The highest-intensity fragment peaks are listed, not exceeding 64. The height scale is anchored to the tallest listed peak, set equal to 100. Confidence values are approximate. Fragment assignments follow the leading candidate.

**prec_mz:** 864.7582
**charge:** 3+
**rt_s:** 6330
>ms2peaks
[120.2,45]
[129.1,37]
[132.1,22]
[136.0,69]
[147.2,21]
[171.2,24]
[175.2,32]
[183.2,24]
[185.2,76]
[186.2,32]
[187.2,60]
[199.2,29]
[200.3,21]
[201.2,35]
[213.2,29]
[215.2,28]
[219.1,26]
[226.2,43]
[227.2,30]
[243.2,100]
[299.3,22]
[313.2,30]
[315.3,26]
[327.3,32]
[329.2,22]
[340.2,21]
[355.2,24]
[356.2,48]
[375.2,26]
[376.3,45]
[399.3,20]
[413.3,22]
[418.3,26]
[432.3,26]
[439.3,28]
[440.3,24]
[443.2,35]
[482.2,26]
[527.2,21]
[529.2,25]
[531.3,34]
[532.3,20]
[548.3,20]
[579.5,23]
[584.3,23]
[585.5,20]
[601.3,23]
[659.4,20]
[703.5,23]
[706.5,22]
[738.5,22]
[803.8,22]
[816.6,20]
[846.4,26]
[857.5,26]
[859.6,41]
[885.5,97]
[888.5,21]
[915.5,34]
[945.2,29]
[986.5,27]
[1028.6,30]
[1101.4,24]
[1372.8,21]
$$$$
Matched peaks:
120.2  imm. F
175.2  y(1)
187.2  a(2)
215.2  b(2)
329.2  b(3)
418.3  y(3)
443.2  y(7)++
529.2  b(5)
531.3  y(4)
659.4  y(5)
803.8  y(14)++ or b(15)++
885.5  y(7)
888.5  b(8)
986.5  y(8)
1101.4  y(9)
1372.8  b(13)-H2O
Call: TLNAEIVFVMSQGTDTPEQLNER [confident]
Mods: none; Monoisotopic mass: 2591.2537 Da; Intensity explained: 27%; Bond coverage: 11 of 22; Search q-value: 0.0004; Measured neutral mass: 2591.253 Da

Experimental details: The sample was digested using trypsin. The mass spectrometer was Orbitrap Fusion Lumos. Fragment tolerance: 0.5 m/z.